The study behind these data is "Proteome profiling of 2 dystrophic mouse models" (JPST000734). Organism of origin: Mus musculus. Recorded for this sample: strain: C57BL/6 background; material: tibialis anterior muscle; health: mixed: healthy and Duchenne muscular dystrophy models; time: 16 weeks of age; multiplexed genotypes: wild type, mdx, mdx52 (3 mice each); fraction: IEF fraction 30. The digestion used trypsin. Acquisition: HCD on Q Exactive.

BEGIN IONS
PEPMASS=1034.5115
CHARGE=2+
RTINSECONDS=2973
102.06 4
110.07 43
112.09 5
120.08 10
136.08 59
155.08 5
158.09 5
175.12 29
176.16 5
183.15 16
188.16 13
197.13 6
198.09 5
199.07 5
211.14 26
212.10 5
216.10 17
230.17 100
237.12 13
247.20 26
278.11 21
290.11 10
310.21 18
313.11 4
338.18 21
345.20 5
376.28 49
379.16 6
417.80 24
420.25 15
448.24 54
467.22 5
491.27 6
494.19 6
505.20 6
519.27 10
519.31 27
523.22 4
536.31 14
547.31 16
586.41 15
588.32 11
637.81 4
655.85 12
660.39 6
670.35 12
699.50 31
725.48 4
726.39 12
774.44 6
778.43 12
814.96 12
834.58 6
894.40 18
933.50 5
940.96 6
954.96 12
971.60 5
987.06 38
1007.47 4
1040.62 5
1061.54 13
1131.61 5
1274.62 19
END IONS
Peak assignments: immonium E (102.06); immonium R-NH3 (112.09); immonium Y (136.08); y1-NH3 (158.09); y1 (175.12); tag ion (230.17); y2 (338.18); a1 (420.25); b1 (448.24); y3 (467.22); a2 (519.31); b2 (547.31); b3 (660.39); b4 (774.44); y7 (894.40); y8 (1007.47); b7 (1061.54)
Matches:
  [+229.1629]-W[+31.9898]VLNGTELPNSEEYR - 90%
Elemental formula: C88[13C]4H139N22[15N]O31
Precursor error: -1.3 ppm
Bond coverage: 9 of 14
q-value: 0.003
Protein: Titin (Ttn, A2ASS6)
Position in protein: 34859-34873
Protein's organism: Mus musculus
Residues the ladder does not order: G5-E7, P9-E12